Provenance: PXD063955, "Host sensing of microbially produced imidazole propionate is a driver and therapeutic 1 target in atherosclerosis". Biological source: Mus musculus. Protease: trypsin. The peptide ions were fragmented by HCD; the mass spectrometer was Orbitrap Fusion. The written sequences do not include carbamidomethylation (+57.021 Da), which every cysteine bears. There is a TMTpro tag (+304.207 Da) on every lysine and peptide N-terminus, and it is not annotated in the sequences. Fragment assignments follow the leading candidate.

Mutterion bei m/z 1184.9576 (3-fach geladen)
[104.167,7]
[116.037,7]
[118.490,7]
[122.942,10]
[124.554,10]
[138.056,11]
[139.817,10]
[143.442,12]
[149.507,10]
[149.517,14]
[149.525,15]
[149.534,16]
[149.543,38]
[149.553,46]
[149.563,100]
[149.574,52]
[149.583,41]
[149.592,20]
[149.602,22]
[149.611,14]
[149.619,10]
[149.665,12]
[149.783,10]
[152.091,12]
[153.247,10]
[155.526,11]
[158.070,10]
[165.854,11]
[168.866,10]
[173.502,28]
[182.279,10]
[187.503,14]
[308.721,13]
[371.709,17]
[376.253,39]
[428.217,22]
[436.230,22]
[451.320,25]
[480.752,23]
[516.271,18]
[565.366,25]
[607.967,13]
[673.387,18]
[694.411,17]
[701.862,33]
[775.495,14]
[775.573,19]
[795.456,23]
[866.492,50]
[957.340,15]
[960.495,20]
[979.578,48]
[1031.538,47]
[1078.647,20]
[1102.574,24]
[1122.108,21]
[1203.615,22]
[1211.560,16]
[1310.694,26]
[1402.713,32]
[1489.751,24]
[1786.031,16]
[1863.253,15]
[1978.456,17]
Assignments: 866.492 y5, 979.578 y6, 1031.538 b8, 376.253 b1, 1402.713 b12, 451.320 y1, 565.366 y2, 1102.574 b9, 1489.751 b13, 795.456 y4, 428.217 internal-PTTQ, 1203.615 b10, 960.495 b7, 1078.647 y7, 673.387 b4, 694.411 y3
Candidate: APEASEAAATQASPTTQLSETQVLATENK
How sure: very strong, 99%
PTMs: only the fixed ones
Chemical formula: C138[13C]14H252N36[15N]4O56
Precursor error: +1.6 ppm
Bond coverage: 15 of 28
Source protein: Melanoma-associated antigen D1 (Maged2, Q9ER67)
Protein's organism: Mus musculus
Neutral mass: 3551.851 Da
Order not shown by the fragments: P2-A4, S5-A7, Q11-A12, P14-Q22